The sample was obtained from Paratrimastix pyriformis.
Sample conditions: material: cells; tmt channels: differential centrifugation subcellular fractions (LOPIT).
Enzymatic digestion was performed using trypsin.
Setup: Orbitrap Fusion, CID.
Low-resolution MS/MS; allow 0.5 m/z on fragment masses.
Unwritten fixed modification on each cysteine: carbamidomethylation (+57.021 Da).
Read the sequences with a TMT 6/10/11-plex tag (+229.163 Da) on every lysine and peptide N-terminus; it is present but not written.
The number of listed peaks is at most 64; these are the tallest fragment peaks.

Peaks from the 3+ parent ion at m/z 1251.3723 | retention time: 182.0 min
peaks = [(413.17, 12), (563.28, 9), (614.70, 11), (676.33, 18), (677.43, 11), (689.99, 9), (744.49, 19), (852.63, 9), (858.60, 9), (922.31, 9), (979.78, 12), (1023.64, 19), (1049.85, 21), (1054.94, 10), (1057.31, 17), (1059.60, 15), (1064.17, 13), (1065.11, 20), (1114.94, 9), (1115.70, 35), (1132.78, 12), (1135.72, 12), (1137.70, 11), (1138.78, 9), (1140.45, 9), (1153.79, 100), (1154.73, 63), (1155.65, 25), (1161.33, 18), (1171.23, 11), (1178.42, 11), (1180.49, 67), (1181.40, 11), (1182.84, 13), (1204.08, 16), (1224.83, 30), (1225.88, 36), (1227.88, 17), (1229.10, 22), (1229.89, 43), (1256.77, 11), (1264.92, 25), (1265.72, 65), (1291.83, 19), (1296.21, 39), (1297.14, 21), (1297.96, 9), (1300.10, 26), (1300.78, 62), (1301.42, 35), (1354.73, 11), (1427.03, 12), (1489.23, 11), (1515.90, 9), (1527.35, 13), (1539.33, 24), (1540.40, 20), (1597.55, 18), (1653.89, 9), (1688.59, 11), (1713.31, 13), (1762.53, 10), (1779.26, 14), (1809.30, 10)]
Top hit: FLADASNPDRDIVSQVSALEVAAPQALALLAK
ID confidence: probable
Modified residues: only the fixed ones; Calculated mass: 3751.0926 Da; Error: +0.7 ppm; Share of listed intensity explained: 31%; Backbone bonds with an ion: 11 of 31; From protein: E3 ubiquitin-protein ligase (PAPYR_5673, A0ABQ8UGX6); Position in protein: 1769-1800; Neutral mass: 3751.095 Da; Order not shown by the fragments: L2-D4, A5-P8, D9-D11, I12-V16, S17-L19, E20-V21, P24-L27, A28-L30, A31-K32
Assignments: y9 = 1153.79 | y9 isotope = 1154.73 | y10 = 1224.83 | b23^2 = 1300.10 | b22^2 = 1264.92 | y28^2 = 1539.33 | b21^2 = 1229.10 | y5 = 744.49 | y21^2 = 1161.33 | b4 = 676.33 | y9-H2O = 1135.72 | b16^2 = 979.78 | y31^2 = 1688.59 | y24^2 = 1354.73 | b19^2 = 1114.94 | b30^2 = 1653.89